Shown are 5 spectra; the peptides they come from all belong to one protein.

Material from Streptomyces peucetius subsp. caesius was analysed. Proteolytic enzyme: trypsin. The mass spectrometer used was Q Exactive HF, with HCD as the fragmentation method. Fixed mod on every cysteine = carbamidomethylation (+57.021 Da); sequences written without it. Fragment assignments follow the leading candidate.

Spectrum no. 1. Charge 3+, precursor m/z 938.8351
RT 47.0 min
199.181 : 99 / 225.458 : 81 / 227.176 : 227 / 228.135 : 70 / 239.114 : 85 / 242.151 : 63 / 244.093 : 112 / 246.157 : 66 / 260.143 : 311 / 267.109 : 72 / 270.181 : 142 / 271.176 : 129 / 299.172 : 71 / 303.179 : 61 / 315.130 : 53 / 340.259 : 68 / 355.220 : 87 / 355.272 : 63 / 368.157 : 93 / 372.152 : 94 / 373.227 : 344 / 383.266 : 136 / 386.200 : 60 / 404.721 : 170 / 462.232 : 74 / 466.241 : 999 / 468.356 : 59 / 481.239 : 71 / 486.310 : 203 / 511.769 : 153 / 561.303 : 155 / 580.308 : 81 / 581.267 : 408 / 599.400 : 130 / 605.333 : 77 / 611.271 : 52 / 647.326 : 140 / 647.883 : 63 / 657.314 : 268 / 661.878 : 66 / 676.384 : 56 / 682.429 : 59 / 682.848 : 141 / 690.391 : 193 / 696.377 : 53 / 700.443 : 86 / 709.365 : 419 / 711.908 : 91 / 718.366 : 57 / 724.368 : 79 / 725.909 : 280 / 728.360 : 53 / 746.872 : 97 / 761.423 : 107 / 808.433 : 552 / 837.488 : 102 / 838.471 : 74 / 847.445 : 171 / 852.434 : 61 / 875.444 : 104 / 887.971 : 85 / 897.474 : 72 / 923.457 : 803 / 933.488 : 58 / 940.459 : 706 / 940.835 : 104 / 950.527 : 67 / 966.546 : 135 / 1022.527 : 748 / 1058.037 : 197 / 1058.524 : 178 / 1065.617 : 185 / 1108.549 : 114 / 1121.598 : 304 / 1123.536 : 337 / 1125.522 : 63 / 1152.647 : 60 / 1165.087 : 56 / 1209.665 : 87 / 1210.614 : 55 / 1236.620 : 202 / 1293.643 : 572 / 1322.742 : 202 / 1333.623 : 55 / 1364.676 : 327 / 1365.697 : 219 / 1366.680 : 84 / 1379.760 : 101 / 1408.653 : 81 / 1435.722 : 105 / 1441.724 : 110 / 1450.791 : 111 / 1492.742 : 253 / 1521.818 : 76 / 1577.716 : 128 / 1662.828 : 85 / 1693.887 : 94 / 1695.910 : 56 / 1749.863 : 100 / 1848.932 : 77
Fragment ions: 199.181: internal-II-CO; 227.176: internal-II; 228.135: internal-GLG; 239.114: internal-TH; 242.151: internal-LGA; 244.093: internal-AGD; 246.157: y_2; 260.143: b_2; 267.109: internal-HE; 299.172: internal-GLGA; 315.130: internal-AAGD; 340.259: internal-IIL; 355.220: b_3-H2O; 355.272: internal-KII; 368.157: internal-THE; 373.227: b_3; 404.721: y_7++; 462.232: y_8++; 466.241: y_4; 468.356: internal-KIIL; 481.239: internal-LTHE; 486.310: b_4; 511.769: y_9++; 561.303: y_10++; 581.267: y_5; 599.400: b_5; 605.333: b_11++; 647.326: y_12++; 661.878: b_12++; 682.429: b_6-H2O; 682.848: y_13++; 690.391: b_13++; 700.443: b_6; 709.365: y_6; 718.366: y_14++; 725.909: b_14++; 746.872: y_15++; 761.423: b_15++; 808.433: y_7; 837.488: b_7; 847.445: b_17++; 875.444: y_18++; 887.971: b_18-H2O++; 923.457: y_8; 966.546: b_8; 1022.527: y_9; 1058.037: y_21++; 1065.617: b_9; 1108.549: y_22++; 1121.598: y_10; 1152.647: b_10; 1165.087: y_23++; 1209.665: b_11; 1236.620: y_11; 1293.643: y_12; 1322.742: b_12; 1364.676: y_13; 1379.760: b_13; 1435.722: y_14; 1450.791: b_14; 1492.742: y_15; 1521.818: b_15; 1662.828: y_17; 1693.887: b_17; 1749.863: y_18; 1848.932: y_19
Candidate sequences:
1. MKIILTHEVSGLGAAGDVVDVKDGYAR (0.99)

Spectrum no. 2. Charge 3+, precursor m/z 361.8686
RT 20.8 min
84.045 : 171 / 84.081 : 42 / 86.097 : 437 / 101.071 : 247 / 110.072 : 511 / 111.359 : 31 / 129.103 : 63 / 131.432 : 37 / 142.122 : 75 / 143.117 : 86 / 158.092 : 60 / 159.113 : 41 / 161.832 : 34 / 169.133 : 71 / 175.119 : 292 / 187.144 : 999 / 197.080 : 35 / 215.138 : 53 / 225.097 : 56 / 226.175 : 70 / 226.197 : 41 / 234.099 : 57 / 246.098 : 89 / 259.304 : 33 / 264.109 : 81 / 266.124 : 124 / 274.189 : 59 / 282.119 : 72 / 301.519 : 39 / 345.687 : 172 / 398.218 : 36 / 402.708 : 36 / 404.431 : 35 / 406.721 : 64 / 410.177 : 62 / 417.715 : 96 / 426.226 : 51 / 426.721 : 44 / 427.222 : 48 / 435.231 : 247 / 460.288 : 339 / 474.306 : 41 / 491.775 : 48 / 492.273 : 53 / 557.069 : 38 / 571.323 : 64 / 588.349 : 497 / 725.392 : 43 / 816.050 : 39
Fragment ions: 84.045: imm(Q-NH3); 86.097: imm(L/I); 101.071: imm(Q); 110.072: imm(H); 158.092: y_1-NH3; 175.119: y_1; 187.144: a_2; 215.138: b_2; 225.097: internal-SH; 264.109: internal-GSH-H2O; 266.124: internal-HQ; 274.189: y_2; 282.119: internal-GSH; 406.721: y_7++; 410.177: internal-GSHQ; 426.226: y_8-H2O++; 426.721: y_8-NH3++; 435.231: y_8++; 460.288: y_4; 491.775: y_9++; 492.273: y_9++ isotope; 571.323: y_5-NH3; 588.349: y_5; 725.392: y_6
Candidate sequences:
1. TLGSHQVSVR (0.99)

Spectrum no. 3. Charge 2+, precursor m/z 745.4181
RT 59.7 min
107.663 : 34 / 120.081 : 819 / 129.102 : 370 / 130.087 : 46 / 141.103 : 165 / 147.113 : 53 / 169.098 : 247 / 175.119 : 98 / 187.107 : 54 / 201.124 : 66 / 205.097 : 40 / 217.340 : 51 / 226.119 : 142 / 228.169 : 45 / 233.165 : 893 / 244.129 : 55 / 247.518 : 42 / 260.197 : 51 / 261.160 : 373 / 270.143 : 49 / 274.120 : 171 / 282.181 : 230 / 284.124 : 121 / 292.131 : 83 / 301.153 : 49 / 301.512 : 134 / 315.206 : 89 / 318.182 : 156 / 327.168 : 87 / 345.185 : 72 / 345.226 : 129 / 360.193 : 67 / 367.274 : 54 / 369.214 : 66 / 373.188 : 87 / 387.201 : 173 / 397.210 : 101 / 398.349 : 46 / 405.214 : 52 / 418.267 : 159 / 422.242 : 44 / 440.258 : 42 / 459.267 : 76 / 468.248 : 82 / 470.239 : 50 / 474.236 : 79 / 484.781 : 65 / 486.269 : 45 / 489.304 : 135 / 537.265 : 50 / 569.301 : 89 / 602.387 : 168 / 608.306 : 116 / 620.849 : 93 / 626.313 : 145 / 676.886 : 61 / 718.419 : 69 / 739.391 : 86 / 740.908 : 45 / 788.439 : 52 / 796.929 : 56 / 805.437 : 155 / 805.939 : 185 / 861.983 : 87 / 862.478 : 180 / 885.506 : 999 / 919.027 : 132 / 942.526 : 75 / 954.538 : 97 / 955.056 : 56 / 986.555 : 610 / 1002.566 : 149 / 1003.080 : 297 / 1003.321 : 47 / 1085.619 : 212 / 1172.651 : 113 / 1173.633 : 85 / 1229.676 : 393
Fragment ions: 120.081: imm(F); 129.102: y_1-H2O; 130.087: y_1-NH3; 141.103: internal-PA-CO; 147.113: y_1; 169.098: internal-PA; 187.107: internal-SV; 201.124: internal-VT; 205.097: internal-FG; 226.119: internal-GSV-H2O; 233.165: a_2; 244.129: internal-GSV; 260.197: y_2; 261.160: b_2; 270.143: internal-TPA; 274.120: internal-FGS-H2O; 284.124: internal-PAD; 292.131: internal-FGS; 318.182: b_3; 369.214: internal-VTPA; 387.201: b_4-H2O; 397.210: internal-PADI; 405.214: b_4; 418.267: y_4; 468.248: internal-PADIA; 486.269: b_5-H2O; 489.304: y_5; 602.387: y_6; 885.506: y_9; 986.555: y_10; 1085.619: y_11; 1172.651: y_12; 1229.676: y_13
Candidate sequences:
1. LFGSVTPADIASAIK (0.99)

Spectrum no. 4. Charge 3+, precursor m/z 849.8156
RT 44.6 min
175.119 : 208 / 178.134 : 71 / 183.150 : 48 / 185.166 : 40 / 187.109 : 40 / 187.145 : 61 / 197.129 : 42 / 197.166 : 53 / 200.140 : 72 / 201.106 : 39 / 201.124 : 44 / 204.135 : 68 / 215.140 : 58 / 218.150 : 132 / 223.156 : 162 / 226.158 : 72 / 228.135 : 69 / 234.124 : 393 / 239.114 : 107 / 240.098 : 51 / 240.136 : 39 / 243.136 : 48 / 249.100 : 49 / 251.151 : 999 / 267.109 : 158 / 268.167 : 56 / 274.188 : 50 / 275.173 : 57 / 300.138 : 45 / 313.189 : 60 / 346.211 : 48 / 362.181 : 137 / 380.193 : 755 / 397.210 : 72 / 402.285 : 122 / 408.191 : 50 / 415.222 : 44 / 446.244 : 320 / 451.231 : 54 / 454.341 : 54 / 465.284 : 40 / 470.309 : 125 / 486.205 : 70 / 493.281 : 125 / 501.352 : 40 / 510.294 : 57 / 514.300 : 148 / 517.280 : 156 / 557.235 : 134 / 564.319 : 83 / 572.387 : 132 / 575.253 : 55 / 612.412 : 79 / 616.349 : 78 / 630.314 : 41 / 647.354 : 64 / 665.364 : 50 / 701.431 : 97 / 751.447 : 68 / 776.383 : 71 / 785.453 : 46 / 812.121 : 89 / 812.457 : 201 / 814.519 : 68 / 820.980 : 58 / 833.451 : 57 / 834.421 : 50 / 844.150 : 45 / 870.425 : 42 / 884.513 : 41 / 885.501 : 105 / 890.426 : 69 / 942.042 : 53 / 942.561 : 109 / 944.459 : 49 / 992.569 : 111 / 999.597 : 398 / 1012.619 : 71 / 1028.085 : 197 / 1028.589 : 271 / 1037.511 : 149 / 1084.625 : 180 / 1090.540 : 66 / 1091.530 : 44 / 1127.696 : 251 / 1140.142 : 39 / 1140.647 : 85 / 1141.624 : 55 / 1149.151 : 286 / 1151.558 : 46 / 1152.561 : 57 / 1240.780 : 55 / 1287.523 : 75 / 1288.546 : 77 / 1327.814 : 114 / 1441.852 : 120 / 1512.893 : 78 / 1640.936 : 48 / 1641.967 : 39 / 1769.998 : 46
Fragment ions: 175.119: y_1; 187.145: internal-TI-CO; 197.129: internal-TI-H2O; 201.124: internal-SI; 215.140: internal-TI; 223.156: a_2; 239.114: internal-HE-CO; 243.136: internal-EI; 249.100: internal-HE-H2O; 251.151: b_2; 267.109: internal-HE; 274.188: y_2; 362.181: b_3-H2O; 380.193: b_3; 402.285: y_3; 415.222: internal-EIAT; 451.231: internal-HEIA; 465.284: a_4; 493.281: b_4; 501.352: y_4; 564.319: b_5; 572.387: y_5; 647.354: b_6-H2O; 665.364: b_6; 701.431: y_6; 812.121: y_22+++; 812.457: y_15-NH3++; 814.519: y_7; 820.980: y_15++; 844.150: parent-NH3+++; 885.501: y_16++; 942.042: y_17++; 992.569: y_18++; 999.597: y_9; 1028.085: y_19++; 1028.589: y_19++ isotope; 1084.625: y_20++; 1127.696: y_10; 1140.142: y_21-H2O++; 1140.647: y_21-NH3++; 1149.151: y_21++; 1240.780: y_11; 1327.814: y_12; 1441.852: y_13; 1512.893: y_14; 1640.936: y_15; 1769.998: y_16
Candidate sequences:
1. IHEIATIEQANSIKGQLEAVKVR (0.99)

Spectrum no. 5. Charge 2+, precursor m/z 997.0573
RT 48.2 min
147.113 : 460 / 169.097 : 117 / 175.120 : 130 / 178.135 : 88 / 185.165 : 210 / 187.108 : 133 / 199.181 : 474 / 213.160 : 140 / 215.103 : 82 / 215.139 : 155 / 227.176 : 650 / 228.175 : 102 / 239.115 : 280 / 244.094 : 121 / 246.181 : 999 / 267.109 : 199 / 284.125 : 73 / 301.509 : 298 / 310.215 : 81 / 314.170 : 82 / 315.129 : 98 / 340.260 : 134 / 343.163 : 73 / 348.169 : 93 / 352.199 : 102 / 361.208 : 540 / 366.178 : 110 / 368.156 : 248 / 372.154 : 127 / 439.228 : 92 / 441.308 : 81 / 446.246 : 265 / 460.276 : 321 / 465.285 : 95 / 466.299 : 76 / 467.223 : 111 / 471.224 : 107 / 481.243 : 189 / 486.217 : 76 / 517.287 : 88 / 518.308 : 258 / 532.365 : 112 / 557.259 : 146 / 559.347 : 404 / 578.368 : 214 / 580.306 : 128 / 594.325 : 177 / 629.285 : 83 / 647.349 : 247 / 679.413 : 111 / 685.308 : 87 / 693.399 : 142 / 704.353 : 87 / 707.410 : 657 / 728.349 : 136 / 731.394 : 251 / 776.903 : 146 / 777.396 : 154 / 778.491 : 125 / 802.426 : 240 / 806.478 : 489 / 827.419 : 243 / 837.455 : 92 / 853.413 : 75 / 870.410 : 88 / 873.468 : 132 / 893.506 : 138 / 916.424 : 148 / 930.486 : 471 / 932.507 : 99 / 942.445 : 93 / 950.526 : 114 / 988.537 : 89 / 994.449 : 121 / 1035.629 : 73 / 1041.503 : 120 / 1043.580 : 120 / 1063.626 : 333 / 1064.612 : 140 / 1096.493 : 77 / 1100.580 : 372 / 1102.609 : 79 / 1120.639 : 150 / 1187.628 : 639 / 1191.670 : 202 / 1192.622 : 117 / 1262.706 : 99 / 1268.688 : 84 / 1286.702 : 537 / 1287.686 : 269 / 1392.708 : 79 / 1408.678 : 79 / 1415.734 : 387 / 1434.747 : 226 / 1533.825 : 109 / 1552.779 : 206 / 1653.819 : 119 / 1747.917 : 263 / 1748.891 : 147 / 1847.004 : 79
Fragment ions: 147.113: y_1; 169.097: internal-VS-H2O; 187.108: internal-VS; 199.181: a_2; 215.103: internal-DV; 215.139: internal-LT; 227.176: b_2; 239.115: internal-TH; 244.094: internal-AGD; 246.181: y_2; 267.109: internal-HE; 314.170: internal-DVV; 315.129: internal-AAGD; 340.260: b_3; 343.163: internal-AGDV; 348.169: internal-HEV-H2O; 352.199: internal-LTH; 361.208: y_3; 366.178: internal-HEV; 368.156: internal-THE; 441.308: b_4; 460.276: y_4; 465.285: internal-ILTH; 467.223: internal-THEV; 481.243: internal-LTHE; 559.347: y_5; 578.368: b_5; 594.325: y_13++; 679.413: a_6; 707.410: b_6; 731.394: y_7; 776.903: y_16++; 802.426: y_8; 806.478: b_7; 827.419: y_17++; 873.468: y_9; 893.506: b_8; 930.486: y_10; 932.507: b_9-H2O; 950.526: b_9; 988.537: parent-NH3++; 1043.580: y_11; 1063.626: b_10; 1100.580: y_12; 1102.609: b_11-H2O; 1120.639: b_11; 1187.628: y_13; 1191.670: b_12; 1262.706: b_13; 1268.688: y_14-H2O; 1286.702: y_14; 1415.734: y_15; 1434.747: b_15; 1533.825: b_16; 1552.779: y_16; 1653.819: y_17; 1747.917: b_18; 1748.891: y_18-H2O; 1847.004: b_19
Candidate sequences:
1. IILTHEVSGLGAAGDVVDVK (0.99)

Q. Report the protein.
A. Large ribosomal subunit protein bL9 (rplI, A0ABY6IBA9).

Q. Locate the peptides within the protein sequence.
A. MKIILTHEVSGLGAAGDVVDVKDGYAR (1-27), IILTHEVSGLGAAGDVVDVK (3-22), IHEIATIEQANSIKGQLEAVKVR (56-78), LFGSVTPADIASAIK (89-103), TLGSHQVSVR (123-132).

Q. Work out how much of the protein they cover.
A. 75 of 148 residues (51%).